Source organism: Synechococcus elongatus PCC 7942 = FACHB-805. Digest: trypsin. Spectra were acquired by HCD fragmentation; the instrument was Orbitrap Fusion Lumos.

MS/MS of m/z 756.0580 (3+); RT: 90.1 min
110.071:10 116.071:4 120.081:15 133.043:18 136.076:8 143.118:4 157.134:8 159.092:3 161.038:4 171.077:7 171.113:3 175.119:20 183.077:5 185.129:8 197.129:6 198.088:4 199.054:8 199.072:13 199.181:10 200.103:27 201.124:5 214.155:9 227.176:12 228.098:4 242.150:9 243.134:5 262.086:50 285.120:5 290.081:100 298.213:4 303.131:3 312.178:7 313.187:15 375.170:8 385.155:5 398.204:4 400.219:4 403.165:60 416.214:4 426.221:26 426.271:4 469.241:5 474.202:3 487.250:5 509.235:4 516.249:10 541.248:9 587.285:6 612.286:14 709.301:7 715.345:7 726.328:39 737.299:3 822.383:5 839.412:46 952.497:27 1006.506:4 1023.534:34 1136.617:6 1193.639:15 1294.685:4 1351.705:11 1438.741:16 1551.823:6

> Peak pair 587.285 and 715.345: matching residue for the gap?
Subtraction gives 128.060, which matches the residue mass of glutamine (Q) (128.059).

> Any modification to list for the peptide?
Yes, it bears carbamidomethylation on C1.

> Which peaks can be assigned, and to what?
175.119 [y1 +R] | 312.178 [y2 +H] | 426.221 [y3 +N] | 541.248 [y4 +D] | 612.286 [y5 +A] | 726.328 [y6 +N] | 839.412 [y7 +L] | 952.497 [y8 +I] | 1023.534 [y9 +A] | 1136.617 [y10 +L] | 1193.639 [y11 +G] | 1294.685 [y12 +T] | 1351.705 [y13 +G] | 1438.741 [y14 +S] | 1551.823 [y15 +L] | 290.081 [b2 +C[Carbamidomethyl]E] | 403.165 [b3 +L] | 516.249 [b4 +L] | 587.285 [b5 +A] | 715.345 [b6 +Q] | 709.301 [y6-NH3] | 822.383 [y7-NH3] | 1006.506 [y9-NH3] | 385.155 [b3-H2O] | 133.043 [a1] | 262.086 [a2] | 375.170 [a3] | 143.118 [int GL-CO] | 157.134 [int LA-CO] | 171.113 [int GL] | 185.129 [int LA] | 199.181 [int LL-CO] | 200.103 [int AQ] | 201.124 [int LS] | 214.155 [int QL-CO] | 227.176 [int LL] | 242.150 [int QL] | 243.134 [int EL] | 298.213 [int LLA] | 303.131 [int SGTG] | 313.187 [int LAQ] | 400.219 [int AQLS] | 426.271 [int LLAQ] | 110.071 [imm(H)]

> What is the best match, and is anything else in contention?
C[Carbamidomethyl]ELLAQLSGTGLAILNADNHR (0.99)

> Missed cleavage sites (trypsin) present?
None were missed.